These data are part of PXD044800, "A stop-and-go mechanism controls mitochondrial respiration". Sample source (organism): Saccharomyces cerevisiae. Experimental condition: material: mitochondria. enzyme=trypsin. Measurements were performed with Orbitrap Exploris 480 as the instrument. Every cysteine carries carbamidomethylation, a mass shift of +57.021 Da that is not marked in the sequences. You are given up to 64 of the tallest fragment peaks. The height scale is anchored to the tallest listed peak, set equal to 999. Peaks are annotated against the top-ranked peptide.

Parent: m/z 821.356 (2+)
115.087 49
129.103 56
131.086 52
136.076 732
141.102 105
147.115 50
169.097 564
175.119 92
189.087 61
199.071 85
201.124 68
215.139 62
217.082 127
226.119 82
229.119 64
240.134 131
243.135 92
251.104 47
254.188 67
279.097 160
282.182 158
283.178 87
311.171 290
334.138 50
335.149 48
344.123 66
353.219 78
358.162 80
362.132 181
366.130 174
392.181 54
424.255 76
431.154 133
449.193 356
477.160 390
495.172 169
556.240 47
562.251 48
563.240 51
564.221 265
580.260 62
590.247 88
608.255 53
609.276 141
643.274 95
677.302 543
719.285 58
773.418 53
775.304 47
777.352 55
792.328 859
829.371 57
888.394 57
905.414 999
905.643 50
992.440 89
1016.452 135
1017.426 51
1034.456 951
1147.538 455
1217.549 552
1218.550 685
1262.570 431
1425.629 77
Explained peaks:
imm Y: 136.076
y1: 175.119
a2: 189.087
b2-H2O: 199.071
internal DL-CO: 201.124
internal LE-CO: 215.139
b2: 217.082
internal DL: 229.119
internal LE: 243.135
internal SY: 251.104
internal YD: 279.097
y2: 335.149
internal DLE: 358.162
b3-H2O: 362.132
internal SYD: 366.130
internal YDL: 392.181
y3: 449.193
b4-H2O: 477.160
b4: 495.172
y4: 564.221
a5: 580.260
b5-H2O: 590.247
b5: 608.255
y5: 677.302
b6-H2O: 719.285
y6-NH3: 775.304
y6: 792.328
y7-NH3: 888.394
y7: 905.414
y8-H2O: 1016.452
y8-NH3: 1017.426
y8: 1034.456
y9: 1147.538
y10: 1262.570
y11: 1425.629
Possible identities:
- ESYDLELDIDNCR: confident, 99%
Calculated mass: 1640.6988 Da | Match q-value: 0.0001 | From protein: MIOREX complex component 9 (MRX9, Q07349) | Protein's organism: Saccharomyces cerevisiae | Order not shown by the fragments: E1-S2